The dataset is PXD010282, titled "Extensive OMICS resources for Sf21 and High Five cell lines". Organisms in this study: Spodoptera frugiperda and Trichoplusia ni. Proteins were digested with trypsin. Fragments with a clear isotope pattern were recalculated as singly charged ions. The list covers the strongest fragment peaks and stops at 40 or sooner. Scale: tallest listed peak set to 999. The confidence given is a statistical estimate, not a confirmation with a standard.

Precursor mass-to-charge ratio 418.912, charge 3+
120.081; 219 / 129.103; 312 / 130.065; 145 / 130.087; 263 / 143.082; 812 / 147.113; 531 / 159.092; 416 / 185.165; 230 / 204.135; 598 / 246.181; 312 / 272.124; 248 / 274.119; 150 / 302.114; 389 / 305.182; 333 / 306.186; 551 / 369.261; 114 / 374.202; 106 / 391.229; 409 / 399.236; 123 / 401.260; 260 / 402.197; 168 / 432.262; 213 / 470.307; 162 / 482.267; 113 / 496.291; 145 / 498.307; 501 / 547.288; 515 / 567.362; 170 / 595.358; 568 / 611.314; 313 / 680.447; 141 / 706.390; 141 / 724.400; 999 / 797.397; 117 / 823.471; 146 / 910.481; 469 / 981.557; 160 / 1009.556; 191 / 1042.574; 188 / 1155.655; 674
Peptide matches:
* VLREPLDWVK (confidence 0.99)
Modified residues: none | Formula: C59H95N15O15 | Matched intensity: 47% | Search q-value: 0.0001 | Neutral mass: 1253.714 Da
Identified fragments: y1+ (147.113); y2+ (246.181); y3+ (432.262); y4+ (547.288); y8+ (1042.574); y9+ (1155.655); b3+ (369.261); b4+ (498.307); b5+ (595.358); b7+ (823.471); b8+ (1009.556); y1-H2O+ (129.103); y1-NH3+ (130.087); a2+ (185.165); a4+ (470.307); a5+ (567.362); a8+ (981.557); internal-LRE (399.236); internal-LREP (496.291); imm(W) (159.092)